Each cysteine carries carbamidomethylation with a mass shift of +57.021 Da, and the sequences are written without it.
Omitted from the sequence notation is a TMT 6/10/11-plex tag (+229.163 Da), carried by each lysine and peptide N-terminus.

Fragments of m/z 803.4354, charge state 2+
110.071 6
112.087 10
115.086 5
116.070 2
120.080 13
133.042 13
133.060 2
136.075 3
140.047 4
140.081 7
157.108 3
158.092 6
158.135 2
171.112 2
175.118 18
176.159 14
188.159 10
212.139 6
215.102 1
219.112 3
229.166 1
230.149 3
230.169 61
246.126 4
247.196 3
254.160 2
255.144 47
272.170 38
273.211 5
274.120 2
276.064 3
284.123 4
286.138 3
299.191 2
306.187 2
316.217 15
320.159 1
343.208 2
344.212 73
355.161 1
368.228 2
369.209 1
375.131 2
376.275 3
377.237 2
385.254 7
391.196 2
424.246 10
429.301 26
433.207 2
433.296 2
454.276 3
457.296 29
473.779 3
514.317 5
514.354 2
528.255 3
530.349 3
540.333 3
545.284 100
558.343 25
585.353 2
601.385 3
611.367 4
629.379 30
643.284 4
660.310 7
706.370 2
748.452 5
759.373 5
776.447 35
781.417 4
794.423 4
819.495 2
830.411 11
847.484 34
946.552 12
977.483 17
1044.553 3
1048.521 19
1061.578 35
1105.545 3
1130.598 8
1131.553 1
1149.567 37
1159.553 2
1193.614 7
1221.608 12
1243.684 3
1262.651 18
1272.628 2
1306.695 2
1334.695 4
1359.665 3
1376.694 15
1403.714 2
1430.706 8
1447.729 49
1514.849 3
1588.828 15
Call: NITAFAVDCIPR (prob. 99%)
Modifications: only the fixed ones
Elemental formula: C68[13C]4H117N18[15N]O20S
Matched intensity: 78%
Residues the ladder does not order: none
Ions assigned:
- imm. R-17, 112.087
- imm. F, 120.080
- imm. C(cam), 133.042
- y1-18, 157.108
- y1-17, 158.092
- int. AV, 171.112
- y1, 175.118
- int. VD, 215.102
- int. AF, 219.112
- intact tag, 230.169
- int. CI-28, 246.126
- y2-18, 254.160
- y2-17, 255.144
- y2, 272.170
- int. CI, 274.120
- int. DC, 276.064
- int. AVD, 286.138
- a1, 316.217
- int. TAF, 320.159
- b1, 344.212
- y3-17, 368.228
- int. VDC, 375.131
- y3, 385.254
- int. TAFA, 391.196
- a2, 429.301
- int. FAVD, 433.207
- b2, 457.296
- y4-17, 528.255
- a3, 530.349
- b3-18, 540.333
- y4, 545.284
- b3, 558.343
- a4, 601.385
- b4-18, 611.367
- b4, 629.379
- y5-17, 643.284
- y5, 660.310
- a5, 748.452
- y6, 759.373
- b5, 776.447
- precursor-18(2+), 794.423
- y7, 830.411
- b6, 847.484
- b7, 946.552
- y8, 977.483
- b8-17, 1044.553
- y9, 1048.521
- b8, 1061.578
- y10-18, 1131.553
- y10, 1149.567
- a9, 1193.614
- b9, 1221.608
- y11, 1262.651
- a10, 1306.695
- b10, 1334.695

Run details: Sample origin: Nematostella vectensis. Conditions of this sample: material: decellularized mesoglea (extracellular matrix). Enzyme: trypsin. Instrument used: Q Exactive.